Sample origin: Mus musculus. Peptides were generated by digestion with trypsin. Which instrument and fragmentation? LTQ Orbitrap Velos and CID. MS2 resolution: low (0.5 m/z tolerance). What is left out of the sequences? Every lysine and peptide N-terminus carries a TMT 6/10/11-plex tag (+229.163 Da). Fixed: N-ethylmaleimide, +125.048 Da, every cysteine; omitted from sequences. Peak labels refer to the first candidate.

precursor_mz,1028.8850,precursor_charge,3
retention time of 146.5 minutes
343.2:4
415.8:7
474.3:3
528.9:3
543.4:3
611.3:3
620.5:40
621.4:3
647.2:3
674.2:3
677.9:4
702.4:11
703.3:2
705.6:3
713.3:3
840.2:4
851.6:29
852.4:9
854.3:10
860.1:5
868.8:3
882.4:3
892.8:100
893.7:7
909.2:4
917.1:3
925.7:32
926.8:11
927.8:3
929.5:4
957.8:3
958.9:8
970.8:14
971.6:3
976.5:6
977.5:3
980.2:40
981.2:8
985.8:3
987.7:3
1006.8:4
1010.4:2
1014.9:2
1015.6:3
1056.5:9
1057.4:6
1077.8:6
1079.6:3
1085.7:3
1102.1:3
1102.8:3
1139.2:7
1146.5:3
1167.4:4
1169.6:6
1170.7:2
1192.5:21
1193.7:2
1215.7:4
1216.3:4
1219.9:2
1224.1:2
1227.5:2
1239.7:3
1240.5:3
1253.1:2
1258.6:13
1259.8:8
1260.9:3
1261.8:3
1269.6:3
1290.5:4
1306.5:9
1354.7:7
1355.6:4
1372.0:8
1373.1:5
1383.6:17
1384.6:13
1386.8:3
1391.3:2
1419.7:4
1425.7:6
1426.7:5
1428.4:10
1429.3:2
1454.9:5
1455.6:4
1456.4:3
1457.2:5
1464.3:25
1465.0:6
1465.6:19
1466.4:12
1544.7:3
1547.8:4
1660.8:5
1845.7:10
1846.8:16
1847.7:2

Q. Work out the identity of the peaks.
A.
ion	m/z
y5	882.4
y6	1239.7
y6++	620.5
y7	1354.7
y8	1425.7
y10++	851.6
y14++	1079.6
y16++	1192.5
y17++	1306.5
y18++	1372.0
b1	343.2
b2	474.3
b3	702.4
b6	1056.5
b7	1169.6
b9	1383.6
b13	1845.7
b14++	1102.1
b15+++	854.3
b16+++	892.8
b17+++	925.7
b18+++	980.2
b3 M+1	703.3
b6 M+1	1057.4
b7 M+1	1170.7
y6 M+1	1240.5
y7 M+1	1355.6
b9 M+1	1384.6
y8 M+1	1426.7

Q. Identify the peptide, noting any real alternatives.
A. {"LMCPQEIVDYIADKKDVYE": "99%"}